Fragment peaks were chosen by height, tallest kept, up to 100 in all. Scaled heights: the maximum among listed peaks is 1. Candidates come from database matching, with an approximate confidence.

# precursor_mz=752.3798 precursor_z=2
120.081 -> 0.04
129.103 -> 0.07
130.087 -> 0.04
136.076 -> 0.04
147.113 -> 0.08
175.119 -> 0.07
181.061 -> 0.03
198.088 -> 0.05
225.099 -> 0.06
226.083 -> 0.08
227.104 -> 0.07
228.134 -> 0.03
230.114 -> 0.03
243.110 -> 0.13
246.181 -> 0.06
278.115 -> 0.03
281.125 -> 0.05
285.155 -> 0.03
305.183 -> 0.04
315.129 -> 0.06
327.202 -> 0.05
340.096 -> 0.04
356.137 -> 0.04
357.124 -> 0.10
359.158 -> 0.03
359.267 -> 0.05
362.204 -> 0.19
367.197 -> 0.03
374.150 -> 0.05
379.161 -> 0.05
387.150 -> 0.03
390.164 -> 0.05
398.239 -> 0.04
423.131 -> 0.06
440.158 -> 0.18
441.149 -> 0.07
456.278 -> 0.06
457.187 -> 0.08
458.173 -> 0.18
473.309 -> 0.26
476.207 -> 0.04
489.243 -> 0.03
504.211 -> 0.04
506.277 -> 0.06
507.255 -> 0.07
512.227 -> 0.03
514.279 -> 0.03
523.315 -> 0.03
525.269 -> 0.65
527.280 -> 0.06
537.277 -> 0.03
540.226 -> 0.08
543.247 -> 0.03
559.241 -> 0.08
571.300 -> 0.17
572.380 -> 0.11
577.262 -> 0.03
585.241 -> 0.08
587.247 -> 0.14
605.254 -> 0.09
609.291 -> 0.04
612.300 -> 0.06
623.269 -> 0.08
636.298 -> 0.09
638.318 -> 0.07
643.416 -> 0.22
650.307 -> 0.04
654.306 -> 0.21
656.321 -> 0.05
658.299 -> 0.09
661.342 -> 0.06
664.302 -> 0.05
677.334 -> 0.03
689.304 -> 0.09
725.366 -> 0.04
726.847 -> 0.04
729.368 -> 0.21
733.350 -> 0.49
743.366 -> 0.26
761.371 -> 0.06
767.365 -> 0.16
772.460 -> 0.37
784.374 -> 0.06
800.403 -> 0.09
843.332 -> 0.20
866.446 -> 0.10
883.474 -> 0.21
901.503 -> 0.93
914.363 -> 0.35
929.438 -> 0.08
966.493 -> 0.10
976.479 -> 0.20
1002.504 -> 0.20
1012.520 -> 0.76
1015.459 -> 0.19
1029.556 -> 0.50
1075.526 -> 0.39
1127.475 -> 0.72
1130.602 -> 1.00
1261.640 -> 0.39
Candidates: {"QNMTQEEAVNLVK": "secure, 99%"}
Mods: none; Precursor mass error: +3.4 ppm; Bond coverage: 11 of 12; Observed mass: 1502.745 Da
Labelled peaks:
147.113 y1
246.181 y2
359.267 y3
473.309 y4
572.380 y5
643.416 y6
772.460 y7
901.503 y8
1029.556 y9
1130.602 y10
1261.640 y11
243.110 b2
374.150 b3
129.103 y1-H2O
130.087 y1-NH3
456.278 y4-NH3
1012.520 y9-NH3
506.277 y9-H2O(2+)
225.099 b2-H2O
226.083 b2-NH3
356.137 b3-H2O
357.124 b3-NH3
457.187 b4-H2O
458.173 b4-NH3
585.241 b5-H2O
843.332 b7-H2O
914.363 b8-H2O
1127.475 b10-H2O
743.366 precursor-H2O(2+)
228.134 int(NL)
230.114 int(TQ)
285.155 int(AVN)
327.202 int(VNL)
359.158 int(TQE)
387.150 int(QEE)
398.239 int(AVNL)

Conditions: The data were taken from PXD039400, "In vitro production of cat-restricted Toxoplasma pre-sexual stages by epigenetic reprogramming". Species listed for the study: Homo sapiens and Toxoplasma gondii RH. Infected human fibroblasts were lysed in cell lysis buffer. Proteins were stacked on a NuPAGE gel and digested in-gel with trypsin. NanoLC-MS/MS used a 200 cm µPAC column, a 360-min gradient and a Q Exactive HF. Experimental condition: strain: RH AP2XII-1 mAID / AP2XI-2 mAID; material: infected human foreskin fibroblast cells; genotype: AP2XII-1 and AP2XI-2 conditional double knockdown (auxin-inducible degron); treatment: indole-3-acetic acid (AP2 depletion); time: 48 h; medium: DMEM with 10% fetal bovine serum. Proteins were subjected to digestion with trypsin. MS/MS acquired on Q Exactive HF.